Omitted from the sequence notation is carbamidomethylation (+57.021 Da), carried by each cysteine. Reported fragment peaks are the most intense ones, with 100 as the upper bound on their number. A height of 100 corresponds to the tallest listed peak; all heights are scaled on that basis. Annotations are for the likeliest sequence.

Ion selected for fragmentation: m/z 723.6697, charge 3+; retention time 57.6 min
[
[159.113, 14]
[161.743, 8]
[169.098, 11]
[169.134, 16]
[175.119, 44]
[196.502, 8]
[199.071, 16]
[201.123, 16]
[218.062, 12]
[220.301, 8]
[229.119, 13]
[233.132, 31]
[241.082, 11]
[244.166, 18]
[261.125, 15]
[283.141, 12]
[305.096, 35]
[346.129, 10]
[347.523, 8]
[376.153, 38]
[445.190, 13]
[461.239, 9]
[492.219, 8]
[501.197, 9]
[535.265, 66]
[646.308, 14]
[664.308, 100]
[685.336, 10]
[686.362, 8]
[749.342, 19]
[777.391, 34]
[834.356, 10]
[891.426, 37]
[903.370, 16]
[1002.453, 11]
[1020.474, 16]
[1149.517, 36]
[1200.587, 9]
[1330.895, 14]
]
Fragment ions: 175.119 [y1]; 535.265 [y4]; 664.308 [y5]; 777.391 [y6]; 891.426 [y7]; 261.125 [b2]; 376.153 [b3]; 834.356 [b7]; 903.370 [b8-H2O]; 1002.453 [b9-H2O]; 233.132 [a2]; 201.123 [internal LS]; 229.119 [internal ID]; 445.190 [internal DLSE]
Rank 1: M[+15.9949]IDLSEESVEENIETCVR [almost certain, 99%]
Mods: oxidation on M1 | Elemental formula: C87H145N23O37S2 | Monoisotopic mass: 2167.9613 Da | Precursor mass error: +12.0 ppm | Intensity explained: 57% | Backbone bonds with an ion: 8 of 17 | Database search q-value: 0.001 | Neutral mass: 2167.987 Da | Termini: one end was not made by the enzyme

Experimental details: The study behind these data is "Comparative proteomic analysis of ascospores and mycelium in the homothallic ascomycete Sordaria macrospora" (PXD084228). This sample is of Sordaria macrospora origin. The study compares the proteomes of wild-type Sordaria macrospora sexual spores (ascospores) and vegetative mycelium to understand spore stress resistance. Three biological replicates per stage were analysed by label-free quantitative LC-MS after gel fractionation of each sample. Sample conditions: genotype: wild type; medium: SWG medium. Protease: trypsin. Instrument: Q Exactive HF, HCD.